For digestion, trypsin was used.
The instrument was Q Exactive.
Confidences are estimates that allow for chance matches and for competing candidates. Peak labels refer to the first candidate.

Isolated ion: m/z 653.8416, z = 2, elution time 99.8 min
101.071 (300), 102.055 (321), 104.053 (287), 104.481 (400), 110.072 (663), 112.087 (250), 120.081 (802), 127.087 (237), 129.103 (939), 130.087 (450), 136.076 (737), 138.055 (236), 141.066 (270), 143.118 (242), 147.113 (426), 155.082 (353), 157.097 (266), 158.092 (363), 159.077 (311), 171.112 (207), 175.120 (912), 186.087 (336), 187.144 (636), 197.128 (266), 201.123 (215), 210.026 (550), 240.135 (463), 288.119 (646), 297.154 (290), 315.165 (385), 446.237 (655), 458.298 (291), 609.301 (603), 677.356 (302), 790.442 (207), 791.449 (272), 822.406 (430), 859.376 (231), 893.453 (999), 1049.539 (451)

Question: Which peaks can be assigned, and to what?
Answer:
y1	175.120
y4	446.237
y5	609.301
y7	822.406
y8	893.453
y10	1049.539
b2	159.077
b4	315.165
y1-NH3	158.092
b2-H2O	141.066
b3-H2O	240.135
b4-H2O	297.154
R-NH3 immonium	112.087
Y immonium	136.076

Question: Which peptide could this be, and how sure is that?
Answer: GTVGVANVYPSSR
P(correct): 99%

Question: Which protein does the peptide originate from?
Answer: Amidase, hydantoinase/carbamoylase family (L490_1668, A0ABR4RC27), residues 265 to 277.

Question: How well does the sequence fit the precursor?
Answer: We calculate m/z 653.8411, so the error is +0.7 ppm.

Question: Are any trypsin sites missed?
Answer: No missed sites.

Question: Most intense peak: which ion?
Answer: The peak at m/z 893.453 is the ion y8, which here means the last 8 residues (ANVYPSSR), charge 1+.